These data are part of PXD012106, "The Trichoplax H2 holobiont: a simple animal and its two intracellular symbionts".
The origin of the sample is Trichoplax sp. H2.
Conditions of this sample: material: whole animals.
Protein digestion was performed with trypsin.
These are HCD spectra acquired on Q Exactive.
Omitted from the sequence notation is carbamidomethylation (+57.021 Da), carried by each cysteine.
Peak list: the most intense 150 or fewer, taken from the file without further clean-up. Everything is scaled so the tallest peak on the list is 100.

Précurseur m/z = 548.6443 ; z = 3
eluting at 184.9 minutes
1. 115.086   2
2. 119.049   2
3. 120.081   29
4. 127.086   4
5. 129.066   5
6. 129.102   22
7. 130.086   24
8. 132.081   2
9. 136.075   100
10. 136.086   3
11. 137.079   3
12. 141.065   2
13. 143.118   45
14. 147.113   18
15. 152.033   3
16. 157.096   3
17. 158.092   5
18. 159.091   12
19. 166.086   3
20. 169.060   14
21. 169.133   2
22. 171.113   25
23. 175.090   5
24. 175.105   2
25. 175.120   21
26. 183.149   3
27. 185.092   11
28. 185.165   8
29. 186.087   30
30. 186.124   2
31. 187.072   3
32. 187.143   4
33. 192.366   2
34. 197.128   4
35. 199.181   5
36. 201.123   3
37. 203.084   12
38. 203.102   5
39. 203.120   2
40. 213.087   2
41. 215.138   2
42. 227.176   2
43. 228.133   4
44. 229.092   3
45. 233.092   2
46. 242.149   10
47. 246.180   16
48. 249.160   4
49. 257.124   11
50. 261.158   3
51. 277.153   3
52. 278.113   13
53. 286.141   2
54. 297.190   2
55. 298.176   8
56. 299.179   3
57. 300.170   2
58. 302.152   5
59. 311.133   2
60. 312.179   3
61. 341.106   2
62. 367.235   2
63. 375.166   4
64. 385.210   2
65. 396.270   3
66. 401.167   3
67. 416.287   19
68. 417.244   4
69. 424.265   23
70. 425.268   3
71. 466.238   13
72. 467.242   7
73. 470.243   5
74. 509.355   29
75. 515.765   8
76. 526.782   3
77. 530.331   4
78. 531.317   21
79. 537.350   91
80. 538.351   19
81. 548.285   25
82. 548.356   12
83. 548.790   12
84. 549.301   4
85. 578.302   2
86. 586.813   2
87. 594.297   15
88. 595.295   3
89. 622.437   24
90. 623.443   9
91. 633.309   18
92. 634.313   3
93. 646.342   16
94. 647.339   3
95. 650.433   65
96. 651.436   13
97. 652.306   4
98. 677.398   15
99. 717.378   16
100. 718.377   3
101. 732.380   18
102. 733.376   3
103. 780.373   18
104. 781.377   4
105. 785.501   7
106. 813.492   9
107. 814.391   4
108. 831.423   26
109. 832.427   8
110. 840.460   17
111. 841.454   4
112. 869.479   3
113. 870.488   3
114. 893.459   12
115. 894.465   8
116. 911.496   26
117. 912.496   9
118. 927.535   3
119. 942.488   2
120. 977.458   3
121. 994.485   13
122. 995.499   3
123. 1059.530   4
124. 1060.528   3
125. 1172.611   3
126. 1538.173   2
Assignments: 147.11 is y1 | 246.18 is y2 | 416.29 is y4 | 531.32 is y5 | 646.34 is y6 | 717.38 is y7 | 831.42 is y8 | 994.49 is y9 | 424.27 is b4 | 537.35 is b5 | 650.43 is b6 | 813.49 is b7 | 927.54 is b8 | 129.10 is y1-H2O | 130.09 is y1-NH3 | 814.39 is y8-NH3 | 977.46 is y9-NH3 | 396.27 is a4 | 509.36 is a5 | 622.44 is a6 | 785.50 is a7 | 143.12 is int. GI-CO | 158.09 is int. NA-CO | 171.11 is int. GI | 186.09 is int. NA | 187.07 is int. AD | 199.18 is int. LI-CO | 227.18 is int. LI | 249.16 is int. IY-CO | 277.15 is int. IY | 278.11 is int. YN | 286.14 is int. N[Deamidated]GI | 385.21 is int. N[Deamidated]GIV | 401.17 is int. DN[Deamidated]GI | 136.08 is Y immonium | 137.08 is Y immonium iso1 | 425.27 is b4 iso1 | 538.35 is b5 iso1 | 623.44 is a6 iso1 | 651.44 is b6 iso1 | 718.38 is y7 iso1 | 832.43 is y8 iso1
Assignment: RGPLIIYNADN[Deamidated]GIVK
Estimated confidence: 99%
Modifications: deamidation on N11 | Molecular formula: C74H122N20O22 | Monoisotopic mass: 1642.9043 Da | Intensity explained: 58% | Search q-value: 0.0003 | From protein: Large ribosomal subunit protein uL4 C-terminal domain-containing protein (TRIADDRAFT_63312, B3RZ62) | Location: 182-196 | Measured neutral mass: 1642.911 Da